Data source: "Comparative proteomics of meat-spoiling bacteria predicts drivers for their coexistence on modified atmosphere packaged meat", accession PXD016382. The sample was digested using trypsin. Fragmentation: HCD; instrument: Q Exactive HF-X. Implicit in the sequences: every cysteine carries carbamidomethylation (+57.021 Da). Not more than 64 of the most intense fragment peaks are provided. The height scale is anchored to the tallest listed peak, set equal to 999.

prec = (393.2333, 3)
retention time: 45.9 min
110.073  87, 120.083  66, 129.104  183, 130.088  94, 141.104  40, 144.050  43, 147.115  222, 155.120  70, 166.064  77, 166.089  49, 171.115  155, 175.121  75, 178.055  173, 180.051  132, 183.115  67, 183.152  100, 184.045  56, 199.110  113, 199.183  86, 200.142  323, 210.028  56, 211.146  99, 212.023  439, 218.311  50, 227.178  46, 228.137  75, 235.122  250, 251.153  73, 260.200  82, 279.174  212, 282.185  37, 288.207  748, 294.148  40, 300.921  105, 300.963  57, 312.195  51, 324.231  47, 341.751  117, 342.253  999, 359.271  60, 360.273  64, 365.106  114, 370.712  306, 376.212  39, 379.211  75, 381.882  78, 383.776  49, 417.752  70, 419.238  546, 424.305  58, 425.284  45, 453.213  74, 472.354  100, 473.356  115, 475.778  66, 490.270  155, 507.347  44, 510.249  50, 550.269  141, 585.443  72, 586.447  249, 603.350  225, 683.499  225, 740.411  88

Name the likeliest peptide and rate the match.
- NLIPHLSDIR (prob. 0.99)

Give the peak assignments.
| m/z | ion |
|---|---|
| 175.121 | y1+ +R |
| 288.207 | y2+ +I |
| 490.270 | y4+ +SD |
| 603.350 | y5+ +L |
| 740.411 | y6+ +H |
| 370.712 | y6++ |
| 419.238 | y7++ +P |
| 475.778 | y8++ +I |
| 228.137 | b2+ +NL |
| 200.142 | a2+ |
| 324.231 | internal LIP |
| 453.213 | internal HLSD |
| 550.269 | internal PHLSD |
| 110.073 | H immonium |
Likely also present: TPLIVLK/2 at m/z 392.28, with y1+ 147.115, b2+ 199.110, y2+ 260.200, b3+ 312.195, y3+ 359.271, b4+ 425.284, y4+ 472.354, y5+ 585.443